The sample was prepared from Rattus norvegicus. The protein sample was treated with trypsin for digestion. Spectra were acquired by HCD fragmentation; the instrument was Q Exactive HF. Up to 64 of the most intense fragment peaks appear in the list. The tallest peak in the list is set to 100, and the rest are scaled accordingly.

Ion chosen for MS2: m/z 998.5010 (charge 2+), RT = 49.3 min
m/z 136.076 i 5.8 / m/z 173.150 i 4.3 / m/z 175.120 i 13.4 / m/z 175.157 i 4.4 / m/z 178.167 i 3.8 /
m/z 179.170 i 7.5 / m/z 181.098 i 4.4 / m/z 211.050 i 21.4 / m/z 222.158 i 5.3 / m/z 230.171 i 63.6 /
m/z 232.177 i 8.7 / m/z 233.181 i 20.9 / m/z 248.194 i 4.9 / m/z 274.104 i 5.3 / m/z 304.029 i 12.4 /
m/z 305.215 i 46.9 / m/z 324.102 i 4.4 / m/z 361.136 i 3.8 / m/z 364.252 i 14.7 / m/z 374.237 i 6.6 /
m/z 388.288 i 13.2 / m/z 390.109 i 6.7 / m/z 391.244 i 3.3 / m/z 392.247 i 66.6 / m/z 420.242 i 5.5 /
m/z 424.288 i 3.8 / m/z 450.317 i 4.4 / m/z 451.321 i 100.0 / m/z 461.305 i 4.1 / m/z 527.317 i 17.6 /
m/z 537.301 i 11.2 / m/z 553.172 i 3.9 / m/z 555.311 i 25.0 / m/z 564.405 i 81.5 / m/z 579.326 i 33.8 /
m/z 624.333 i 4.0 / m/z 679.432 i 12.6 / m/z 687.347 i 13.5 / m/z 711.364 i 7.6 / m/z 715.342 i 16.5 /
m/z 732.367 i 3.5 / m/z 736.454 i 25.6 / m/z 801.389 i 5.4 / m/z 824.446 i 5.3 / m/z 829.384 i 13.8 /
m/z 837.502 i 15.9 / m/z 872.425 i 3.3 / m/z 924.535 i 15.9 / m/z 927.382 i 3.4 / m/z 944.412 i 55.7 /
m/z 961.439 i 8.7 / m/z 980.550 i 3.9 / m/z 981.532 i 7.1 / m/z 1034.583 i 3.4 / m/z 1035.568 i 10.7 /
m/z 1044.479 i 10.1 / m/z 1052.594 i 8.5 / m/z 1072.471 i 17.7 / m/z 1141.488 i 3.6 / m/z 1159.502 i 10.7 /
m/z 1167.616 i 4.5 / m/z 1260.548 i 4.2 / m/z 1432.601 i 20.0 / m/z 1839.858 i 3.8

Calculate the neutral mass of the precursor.
Multiplying (m/z − 1.00728) by 2 gives a neutral mass of 1994.987 Da.

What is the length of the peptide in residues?
It has 12 residues.

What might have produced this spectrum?
[+304.2071]-SYC[+57.0215]NDQSTGDIK[+304.2071]
Confidence: 0.99
Lower-ranked matches: nothing close

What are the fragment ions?
y1 +K[+304.2071] at 451.321, y2 +I at 564.405, y3 +D at 679.432, y4 +G at 736.454, y5 +T at 837.502, y6 +S at 924.535, y7 +Q at 1052.594, y8 +D at 1167.616, b1 +[+304.2071]-S at 392.247, b2 +Y at 555.311, b3 +C[+57.0215] at 715.342, b4 +N at 829.384, b5 +D at 944.412, b6 +Q at 1072.471, b7 +S at 1159.502, b8 +T at 1260.548, b10 +GD at 1432.601, y7-18 at 1034.583, y7-17 at 1035.568, b2-18 at 537.301, b5-17 at 927.382, b7-18 at 1141.488, a1 at 364.252, a2 at 527.317, a3 at 687.347, a4 at 801.389, a6 at 1044.479, int(TGD) at 274.104, int(YC[+57.0215]) at 324.102, int(STGD) at 361.136, int(C[+57.0215]ND) at 390.109, int(YC[+57.0215]ND) at 553.172, imm. Y at 136.076, cleaved tag at 305.215

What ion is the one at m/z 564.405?
Peak at m/z 564.405, assigned y2: the last 2 residues (IK), charge 1+.